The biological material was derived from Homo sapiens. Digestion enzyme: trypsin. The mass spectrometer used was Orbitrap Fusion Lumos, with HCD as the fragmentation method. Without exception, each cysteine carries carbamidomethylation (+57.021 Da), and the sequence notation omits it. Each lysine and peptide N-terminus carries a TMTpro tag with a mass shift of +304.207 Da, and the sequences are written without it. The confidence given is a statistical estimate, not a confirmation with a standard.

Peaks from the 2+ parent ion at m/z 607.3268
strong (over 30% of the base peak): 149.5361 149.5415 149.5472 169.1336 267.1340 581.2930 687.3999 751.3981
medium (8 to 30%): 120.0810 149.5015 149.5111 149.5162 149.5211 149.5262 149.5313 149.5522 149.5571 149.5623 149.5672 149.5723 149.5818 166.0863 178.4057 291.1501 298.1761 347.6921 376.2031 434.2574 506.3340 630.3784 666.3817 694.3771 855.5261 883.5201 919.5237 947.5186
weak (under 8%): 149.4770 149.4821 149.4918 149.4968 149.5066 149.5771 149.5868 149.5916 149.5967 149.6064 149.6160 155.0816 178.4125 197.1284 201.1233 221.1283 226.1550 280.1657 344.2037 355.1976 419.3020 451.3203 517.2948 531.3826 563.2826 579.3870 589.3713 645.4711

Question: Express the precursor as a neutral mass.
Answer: 1212.639 Da, found by subtracting 1.00728 from the m/z and multiplying the difference by 2.

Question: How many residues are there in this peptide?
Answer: The peptide has 8 residues.

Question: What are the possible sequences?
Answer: EM(ox)LGPVTF
P(correct): 99%
Lower-ranked matches: none

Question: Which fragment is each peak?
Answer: y1 at 166.0863; y2 at 267.1340; b1 at 434.2574; b2 at 581.2930; b3 at 694.3771; b4 at 751.3981; b6 at 947.5186; b2-CH4SO at 517.2948; b2-H2O at 563.2826; b3-CH4SO at 630.3784; b4-CH4SO at 687.3999; b6-CH4SO at 883.5201; a3 at 666.3817; a6 at 919.5237; internal PVT-H2O at 280.1657; internal PVT at 298.1761; internal GPVT at 355.1976; Imm-F at 120.0810

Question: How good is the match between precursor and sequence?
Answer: Theoretical m/z 607.3265; mass error +0.4 ppm.

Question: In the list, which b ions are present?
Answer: b1, b2, b3, b4 and b6.

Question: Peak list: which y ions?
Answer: y1 and y2.

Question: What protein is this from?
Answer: Ribonucleases P/MRP protein subunit POP1 (POP1, Q99575), residues 303 to 310.